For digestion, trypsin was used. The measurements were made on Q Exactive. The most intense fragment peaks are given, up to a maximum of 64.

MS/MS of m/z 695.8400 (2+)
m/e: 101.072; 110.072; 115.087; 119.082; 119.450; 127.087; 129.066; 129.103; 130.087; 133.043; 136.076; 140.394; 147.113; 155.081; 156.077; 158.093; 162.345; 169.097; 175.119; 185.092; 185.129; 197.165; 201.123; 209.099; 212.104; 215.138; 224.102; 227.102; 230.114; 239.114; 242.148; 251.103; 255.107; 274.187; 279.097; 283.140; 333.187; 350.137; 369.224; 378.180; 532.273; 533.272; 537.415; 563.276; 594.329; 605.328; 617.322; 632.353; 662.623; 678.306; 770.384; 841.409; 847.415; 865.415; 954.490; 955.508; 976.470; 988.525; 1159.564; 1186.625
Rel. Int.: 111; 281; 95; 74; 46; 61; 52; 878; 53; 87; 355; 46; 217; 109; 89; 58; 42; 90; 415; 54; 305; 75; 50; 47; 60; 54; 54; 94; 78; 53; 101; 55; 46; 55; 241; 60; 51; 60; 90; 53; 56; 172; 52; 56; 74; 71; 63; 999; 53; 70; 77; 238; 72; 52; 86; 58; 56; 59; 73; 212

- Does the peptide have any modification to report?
  None.

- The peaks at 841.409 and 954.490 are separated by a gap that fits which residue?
  The gap equals 113.081 and corresponds to leucine or isoleucine (L/I), which has a residue mass of 113.084.

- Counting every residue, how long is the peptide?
  It contains 12 residues.

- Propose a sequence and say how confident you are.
  - YDASIATHEEVR	0.90

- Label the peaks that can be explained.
  immonium H: 110.072
immonium Y: 136.076
y1-NH3: 158.093
y1: 175.119
a2: 251.103
y2: 274.187
b2: 279.097
b3: 350.137
y4: 532.273
y6: 770.384
y7: 841.409
y8: 954.490

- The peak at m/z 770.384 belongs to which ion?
  m/z 770.384 represents y6, namely the last 6 residues (THEEVR), charge 1+.

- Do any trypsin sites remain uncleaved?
  Missed cleavages: none.